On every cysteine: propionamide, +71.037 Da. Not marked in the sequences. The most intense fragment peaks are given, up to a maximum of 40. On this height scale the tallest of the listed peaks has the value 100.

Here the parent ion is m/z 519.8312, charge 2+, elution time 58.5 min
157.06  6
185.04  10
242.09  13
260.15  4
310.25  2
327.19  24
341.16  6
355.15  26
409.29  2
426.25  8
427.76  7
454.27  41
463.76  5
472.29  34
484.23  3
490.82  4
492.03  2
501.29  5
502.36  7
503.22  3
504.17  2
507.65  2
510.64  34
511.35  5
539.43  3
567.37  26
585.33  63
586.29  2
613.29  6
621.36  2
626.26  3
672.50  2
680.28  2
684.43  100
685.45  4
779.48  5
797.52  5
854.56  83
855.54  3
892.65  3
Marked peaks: y2 +LK = 260.15 | y4 +PD = 472.29 | y5 +I = 585.33 | y6 +V = 684.43 | y7 +L = 797.52 | y8 +G = 854.56 | y8++ = 427.76 | y9++ +I = 484.23 | b2 +AI = 185.04 | b3 +G = 242.09 | b4 +L = 355.15 | b5 +V = 454.27 | b6 +I = 567.37 | b9 +PDL = 892.65 | a2 = 157.06 | a4 = 327.19 | a5 = 426.25 | a6 = 539.43 | p-H2O++ = 510.64 | y5 13C = 586.29 | y6 13C = 685.45 | y8 13C = 855.54
Match: AIGLVIPDLK
Est. probability: 0.99
PTMs: none
Monoisotopic mass: 1037.6485 Da
Precursor error: -0.6 ppm
Explained intensity: 89%
Backbone bonds with an ion: 8 of 9
Precursor neutral mass: 1037.648 Da

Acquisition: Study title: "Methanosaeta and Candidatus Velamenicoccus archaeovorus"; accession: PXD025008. Recorded for this sample: run type: fraction series; organism: Methanosaeta and Candidatus Velamenicoccus archaeovorus (enrichment culture); material: cells; medium: methanogenic medium with limonene as carbon source; fraction: gel slice 10. Digest: trypsin. Peptides were fragmented with CID and the spectra were recorded on LTQ Orbitrap Velos. Fragment masses are of low resolution, good to about 0.5 m/z.